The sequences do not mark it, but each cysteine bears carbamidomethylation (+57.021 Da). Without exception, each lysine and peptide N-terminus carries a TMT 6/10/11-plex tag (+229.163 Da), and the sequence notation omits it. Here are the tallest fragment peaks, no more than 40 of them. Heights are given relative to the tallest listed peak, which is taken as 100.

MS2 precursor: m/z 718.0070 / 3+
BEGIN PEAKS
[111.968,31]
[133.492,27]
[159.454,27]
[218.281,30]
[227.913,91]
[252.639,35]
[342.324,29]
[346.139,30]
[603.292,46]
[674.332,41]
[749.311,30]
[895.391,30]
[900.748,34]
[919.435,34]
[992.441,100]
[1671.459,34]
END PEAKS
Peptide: DGSGGASGTLQPSSGGGSSNSR (60%)
Annotated peaks: internal-GSSN at 346.139 | b_5 at 603.292 | b_6 at 674.332 | y_10 at 895.391 | b_9 at 919.435 | y_11 at 992.441

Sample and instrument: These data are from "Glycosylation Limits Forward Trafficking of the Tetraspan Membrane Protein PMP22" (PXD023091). The sample is from Homo sapiens. Experimental condition: strain: HEK293; material: cell lysate; treatment: anti-myc co-immunoprecipitation (PMP22 bait); extract: anti-myc immunoprecipitate; method: TMT 6-plex, MudPIT LC-MS/MS. Proteins were digested with trypsin. The spectra were recorded with HCD fragmentation.